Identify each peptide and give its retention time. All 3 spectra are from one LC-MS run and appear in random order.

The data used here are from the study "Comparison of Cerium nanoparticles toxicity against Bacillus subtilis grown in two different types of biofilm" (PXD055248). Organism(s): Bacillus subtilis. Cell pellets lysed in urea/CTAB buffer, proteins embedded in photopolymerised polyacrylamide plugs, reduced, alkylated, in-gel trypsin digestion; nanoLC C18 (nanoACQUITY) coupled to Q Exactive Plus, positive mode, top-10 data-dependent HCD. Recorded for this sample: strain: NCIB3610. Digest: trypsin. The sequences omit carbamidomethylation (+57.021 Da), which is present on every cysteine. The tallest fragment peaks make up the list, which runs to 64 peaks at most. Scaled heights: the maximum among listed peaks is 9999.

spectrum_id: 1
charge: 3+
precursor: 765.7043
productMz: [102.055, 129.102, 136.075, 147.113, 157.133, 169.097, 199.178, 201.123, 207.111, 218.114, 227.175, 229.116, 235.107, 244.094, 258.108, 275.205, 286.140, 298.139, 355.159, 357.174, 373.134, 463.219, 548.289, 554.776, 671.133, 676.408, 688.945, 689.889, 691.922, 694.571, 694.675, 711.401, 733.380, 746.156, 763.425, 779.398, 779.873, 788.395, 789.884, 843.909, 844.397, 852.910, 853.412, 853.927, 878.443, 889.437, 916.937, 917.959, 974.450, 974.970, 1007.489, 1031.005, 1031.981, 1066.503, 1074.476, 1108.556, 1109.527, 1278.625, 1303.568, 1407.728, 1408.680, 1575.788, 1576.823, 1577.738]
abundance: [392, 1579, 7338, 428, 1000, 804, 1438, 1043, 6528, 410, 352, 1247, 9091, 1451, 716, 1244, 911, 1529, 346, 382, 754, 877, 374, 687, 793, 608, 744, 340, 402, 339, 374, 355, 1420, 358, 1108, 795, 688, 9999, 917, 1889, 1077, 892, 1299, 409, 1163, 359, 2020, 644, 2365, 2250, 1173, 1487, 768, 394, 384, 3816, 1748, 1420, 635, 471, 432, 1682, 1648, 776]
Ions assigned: 102.055 is imm(E), 129.102 is y(1)-H2O, 136.075 is imm(Y), 147.113 is y(1), 169.097 is int(PA), 201.123 is int(TV), 207.111 is a(2), 229.116 is int(LD), 235.107 is b(2), 244.094 is int(DGA), 258.108 is int(GAE), 275.205 is y(2), 286.140 is int(LDG), 298.139 is int(AEP), 355.159 is int(GAEP), 357.174 is int(ALDG), 373.134 is int(DGAE), 463.219 is b(4), 554.776 is y(10) 2+, 676.408 is y(6), 763.425 is y(7), 779.398 is y(15)-H2O 2+, 779.873 is y(15)-NH3 2+, 788.395 is y(15) 2+, 843.909 is y(16)-H2O 2+, 844.397 is y(16)-NH3 2+, 852.910 is y(16) 2+, 853.412 is y(16) 2+ isotope, 878.443 is y(8), 916.937 is y(18) 2+, 974.450 is y(19) 2+, 1007.489 is y(9), 1031.005 is y(20) 2+, 1066.503 is y(21) 2+, 1074.476 is b(11), 1108.556 is y(10), 1575.788 is y(15)
Proposed peptide: YALDGAEPAEGITEDSSNTVKK, probability 99%
Recorded at 27.0 min

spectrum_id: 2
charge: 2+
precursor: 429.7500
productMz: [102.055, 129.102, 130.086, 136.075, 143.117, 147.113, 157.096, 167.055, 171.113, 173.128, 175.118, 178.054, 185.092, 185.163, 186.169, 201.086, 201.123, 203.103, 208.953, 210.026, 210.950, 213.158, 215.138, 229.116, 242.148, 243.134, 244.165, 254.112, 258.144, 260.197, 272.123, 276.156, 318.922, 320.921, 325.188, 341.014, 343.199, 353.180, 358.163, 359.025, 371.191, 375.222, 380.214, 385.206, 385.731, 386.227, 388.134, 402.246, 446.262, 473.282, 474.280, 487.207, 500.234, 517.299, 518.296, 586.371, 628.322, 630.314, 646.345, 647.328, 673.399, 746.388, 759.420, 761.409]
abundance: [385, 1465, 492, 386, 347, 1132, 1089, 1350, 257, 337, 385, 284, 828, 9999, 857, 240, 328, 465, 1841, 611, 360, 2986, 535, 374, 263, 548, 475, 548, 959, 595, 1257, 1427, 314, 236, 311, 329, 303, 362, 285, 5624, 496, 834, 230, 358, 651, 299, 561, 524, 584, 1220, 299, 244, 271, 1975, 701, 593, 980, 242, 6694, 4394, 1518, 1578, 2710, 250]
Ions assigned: 102.055 is imm(E), 129.102 is y(1)-H2O, 130.086 is y(1)-NH3, 143.117 is int(AV-CO), 147.113 is y(1), 171.113 is int(AV), 185.163 is a(2), 186.169 is a(2) isotope, 201.086 is int(EA), 201.123 is int(VE-CO), 213.158 is b(2), 215.138 is int(LE-CO), 229.116 is int(VE), 242.148 is int(AAV), 243.134 is int(LE), 254.112 is int(EAA-H2O), 258.144 is y(2)-H2O, 272.123 is int(EAA), 276.156 is y(2), 371.191 is int(EAAV), 375.222 is y(3), 380.214 is y(7) 2+, 385.206 is int(LEAA), 446.262 is y(4), 517.299 is y(5), 628.322 is y(6)-H2O, 646.345 is y(6), 759.420 is y(7)
Proposed peptide: VLEAAVEK, probability 99%
Recorded at 14.4 min

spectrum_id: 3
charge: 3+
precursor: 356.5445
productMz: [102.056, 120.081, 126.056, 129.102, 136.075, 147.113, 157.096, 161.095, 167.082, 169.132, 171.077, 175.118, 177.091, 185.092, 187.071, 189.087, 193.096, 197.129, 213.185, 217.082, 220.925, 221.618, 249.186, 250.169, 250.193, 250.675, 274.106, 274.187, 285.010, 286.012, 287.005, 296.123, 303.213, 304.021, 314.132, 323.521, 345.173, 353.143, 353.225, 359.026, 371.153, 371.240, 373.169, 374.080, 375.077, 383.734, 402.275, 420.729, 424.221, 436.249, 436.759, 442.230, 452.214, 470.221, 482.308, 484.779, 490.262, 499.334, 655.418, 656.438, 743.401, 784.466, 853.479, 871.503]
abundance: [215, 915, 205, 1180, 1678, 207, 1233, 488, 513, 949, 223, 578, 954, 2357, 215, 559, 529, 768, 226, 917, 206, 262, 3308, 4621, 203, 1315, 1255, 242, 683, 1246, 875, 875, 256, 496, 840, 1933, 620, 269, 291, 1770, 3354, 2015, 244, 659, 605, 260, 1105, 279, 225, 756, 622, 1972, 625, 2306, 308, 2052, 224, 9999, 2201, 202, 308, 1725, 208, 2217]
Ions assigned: 102.056 is imm(E), 129.102 is y(1)-H2O, 147.113 is y(1), 157.096 is int(GV), 167.082 is int(PS-H2O), 169.132 is a(2), 185.092 is int(PS), 187.071 is int(EG), 189.087 is int(SE-CO), 197.129 is b(2), 217.082 is int(SE), 250.169 is y(4) 2+, 296.123 is int(PSE-H2O), 303.213 is y(2), 314.132 is int(PSE), 323.521 is y(9) 3+, 371.153 is int(PSEG), 373.169 is int(SEGV), 383.734 is y(7)-H2O 2+, 402.275 is y(3), 436.249 is y(8) 2+, 442.230 is a(5), 452.214 is b(5)-H2O, 470.221 is b(5), 482.308 is y(4)-NH3, 484.779 is y(9) 2+, 499.334 is y(4), 655.418 is y(6), 784.466 is y(7), 853.479 is y(8)-H2O, 871.503 is y(8)
Proposed peptide: VPSEGVPVRK, probability 99%
Recorded at 12.0 min